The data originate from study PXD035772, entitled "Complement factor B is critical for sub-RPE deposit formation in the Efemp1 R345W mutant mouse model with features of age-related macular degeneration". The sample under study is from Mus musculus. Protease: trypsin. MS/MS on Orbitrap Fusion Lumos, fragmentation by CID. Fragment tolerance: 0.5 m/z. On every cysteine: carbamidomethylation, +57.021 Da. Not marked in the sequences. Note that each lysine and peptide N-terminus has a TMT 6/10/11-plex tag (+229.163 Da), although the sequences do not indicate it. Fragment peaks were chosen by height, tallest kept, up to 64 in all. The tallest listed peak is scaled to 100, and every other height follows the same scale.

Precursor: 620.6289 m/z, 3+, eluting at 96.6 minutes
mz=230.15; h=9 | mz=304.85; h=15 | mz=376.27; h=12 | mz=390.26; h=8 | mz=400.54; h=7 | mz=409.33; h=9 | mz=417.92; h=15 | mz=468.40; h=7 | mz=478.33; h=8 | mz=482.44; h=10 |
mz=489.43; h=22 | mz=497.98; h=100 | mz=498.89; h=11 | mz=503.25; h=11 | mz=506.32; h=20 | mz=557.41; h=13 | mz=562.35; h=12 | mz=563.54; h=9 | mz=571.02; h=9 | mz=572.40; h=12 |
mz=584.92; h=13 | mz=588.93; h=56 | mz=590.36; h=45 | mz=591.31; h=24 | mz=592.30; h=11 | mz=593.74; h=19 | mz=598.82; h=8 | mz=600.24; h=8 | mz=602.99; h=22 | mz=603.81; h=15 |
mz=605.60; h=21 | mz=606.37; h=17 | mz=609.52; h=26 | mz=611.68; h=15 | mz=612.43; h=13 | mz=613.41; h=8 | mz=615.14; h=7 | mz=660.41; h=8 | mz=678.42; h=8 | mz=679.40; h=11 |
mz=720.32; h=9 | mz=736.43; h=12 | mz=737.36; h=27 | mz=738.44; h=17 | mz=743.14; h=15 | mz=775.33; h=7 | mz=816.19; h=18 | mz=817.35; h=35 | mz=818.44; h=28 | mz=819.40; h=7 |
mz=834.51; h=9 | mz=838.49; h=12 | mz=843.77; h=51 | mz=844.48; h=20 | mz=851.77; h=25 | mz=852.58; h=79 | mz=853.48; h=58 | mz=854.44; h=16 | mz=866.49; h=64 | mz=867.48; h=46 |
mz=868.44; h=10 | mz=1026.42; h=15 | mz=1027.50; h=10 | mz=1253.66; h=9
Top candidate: CLSFECPENYRR (very strong, 99%)
Calculated mass: 1858.8657 Da; Error: -0.5 ppm; Backbone bonds with an ion: 7 of 11; Protein match: Fibulin-1 (Fbln1, Q08879); Neutral mass: 1858.865 Da; Order taken from the database: F4-E5, P7-E8, N9-R11
Identified fragments:
y4²⁺ 304.85
b1 390.26
y6²⁺ 417.92
y7²⁺ 497.98
b2 503.25
b3-H2O 572.40
b3 590.36
y10²⁺ 679.40
y5-NH3 or b4-NH3 720.32
y5 or b4 737.36
y6-NH3 817.35
y6 or b11-H2O²⁺ 834.51
b11²⁺ 843.77
b5 866.49
b5 13C 867.48
b6 1026.42
b6 13C 1027.50